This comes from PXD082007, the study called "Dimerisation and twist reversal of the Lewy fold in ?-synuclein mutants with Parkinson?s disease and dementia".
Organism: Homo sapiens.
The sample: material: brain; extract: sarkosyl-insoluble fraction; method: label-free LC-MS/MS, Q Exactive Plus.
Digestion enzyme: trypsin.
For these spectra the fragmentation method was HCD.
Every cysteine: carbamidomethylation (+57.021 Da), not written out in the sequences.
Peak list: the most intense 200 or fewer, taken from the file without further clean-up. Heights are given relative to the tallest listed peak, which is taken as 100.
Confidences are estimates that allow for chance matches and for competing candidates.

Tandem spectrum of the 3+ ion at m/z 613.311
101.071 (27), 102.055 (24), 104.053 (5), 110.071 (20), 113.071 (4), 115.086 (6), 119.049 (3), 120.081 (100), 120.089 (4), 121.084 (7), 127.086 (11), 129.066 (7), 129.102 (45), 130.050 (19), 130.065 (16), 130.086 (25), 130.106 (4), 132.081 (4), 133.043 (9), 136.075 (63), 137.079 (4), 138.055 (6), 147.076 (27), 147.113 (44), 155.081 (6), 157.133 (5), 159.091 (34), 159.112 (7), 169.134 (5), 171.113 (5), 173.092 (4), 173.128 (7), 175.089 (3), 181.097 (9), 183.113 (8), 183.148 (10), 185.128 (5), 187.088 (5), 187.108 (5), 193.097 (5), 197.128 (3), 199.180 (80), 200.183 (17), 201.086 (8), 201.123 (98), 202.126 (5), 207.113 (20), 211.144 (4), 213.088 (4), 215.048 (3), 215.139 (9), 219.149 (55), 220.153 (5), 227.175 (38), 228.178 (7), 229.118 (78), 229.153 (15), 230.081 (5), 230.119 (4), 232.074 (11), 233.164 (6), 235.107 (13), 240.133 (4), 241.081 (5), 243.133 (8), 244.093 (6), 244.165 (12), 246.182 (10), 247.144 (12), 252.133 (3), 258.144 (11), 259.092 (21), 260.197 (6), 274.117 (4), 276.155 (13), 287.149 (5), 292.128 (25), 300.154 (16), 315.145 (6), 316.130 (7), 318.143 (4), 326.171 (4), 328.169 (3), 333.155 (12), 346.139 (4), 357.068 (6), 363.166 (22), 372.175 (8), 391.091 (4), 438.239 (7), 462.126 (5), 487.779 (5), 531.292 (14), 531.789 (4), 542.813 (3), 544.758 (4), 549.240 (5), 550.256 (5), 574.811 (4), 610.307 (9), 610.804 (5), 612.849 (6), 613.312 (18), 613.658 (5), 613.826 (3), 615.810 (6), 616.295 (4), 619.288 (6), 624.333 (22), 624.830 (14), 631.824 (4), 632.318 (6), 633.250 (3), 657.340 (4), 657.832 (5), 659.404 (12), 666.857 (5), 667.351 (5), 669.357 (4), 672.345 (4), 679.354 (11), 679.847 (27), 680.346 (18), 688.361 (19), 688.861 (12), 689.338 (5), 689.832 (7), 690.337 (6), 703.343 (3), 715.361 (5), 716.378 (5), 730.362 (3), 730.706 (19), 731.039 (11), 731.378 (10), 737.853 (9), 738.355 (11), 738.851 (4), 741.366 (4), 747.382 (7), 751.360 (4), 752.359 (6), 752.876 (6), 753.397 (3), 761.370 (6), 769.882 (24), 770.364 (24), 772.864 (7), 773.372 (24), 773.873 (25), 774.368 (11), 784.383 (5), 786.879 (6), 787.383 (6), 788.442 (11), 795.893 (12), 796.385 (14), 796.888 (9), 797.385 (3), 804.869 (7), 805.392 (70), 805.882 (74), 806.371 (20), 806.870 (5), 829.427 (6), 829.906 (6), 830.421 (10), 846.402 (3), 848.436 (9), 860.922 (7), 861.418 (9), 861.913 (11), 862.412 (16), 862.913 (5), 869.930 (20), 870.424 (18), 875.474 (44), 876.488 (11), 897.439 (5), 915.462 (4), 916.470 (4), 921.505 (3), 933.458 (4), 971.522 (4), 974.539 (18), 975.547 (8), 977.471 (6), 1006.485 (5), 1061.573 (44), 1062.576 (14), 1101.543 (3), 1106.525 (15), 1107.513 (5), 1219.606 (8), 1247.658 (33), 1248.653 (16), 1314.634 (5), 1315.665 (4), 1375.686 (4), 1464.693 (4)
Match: VEAYQWSVSEGRWIK
Conf.: 0.99
PTMs: none
Chemical formula: C85H124N22O24
Calculated monoisotopic mass: 1836.9159 Da
Intensity explained: 39%
Bond coverage: 12 of 14
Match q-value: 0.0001
Source protein: Phospholipase A-2-activating protein (PLAA, Q9Y263)
Protein's organism: Homo sapiens
Identified fragments:
101.071  immonium Q
102.055  immonium E
129.102  y1-18
130.086  y1-17
136.075  immonium Y
137.079  immonium Y M+1
147.113  y1
159.091  immonium W
201.123  a2
202.126  a2 M+1
229.118  b2
230.119  b2 M+1
260.197  y2
300.154  b3
363.166  int(AYQ)
438.239  y7^2
487.779  y8^2
531.292  y9^2
531.789  y9^2 M+1
613.312  precursor^3
615.810  y10-17^2
624.333  y10^2
624.830  y10^2 M+1
659.404  y5
679.354  y11-18^2
679.847  y11-17^2
680.346  y11-17^2 M+1
688.361  y11^2
688.861  y11^2 M+1
761.370  y12-17^2
769.882  y12^2
788.442  y6
860.922  y14-18^2
861.418  y14-17^2
861.913  y14-17^2 M+1
862.412  y14-17^2 M+2
862.913  y14-17^2 M+3
869.930  y14^2
870.424  y14^2 M+1
875.474  y7
974.539  y8
975.547  y8 M+1
1061.573  y9
1062.576  y9 M+1
1247.658  y10
1248.653  y10 M+1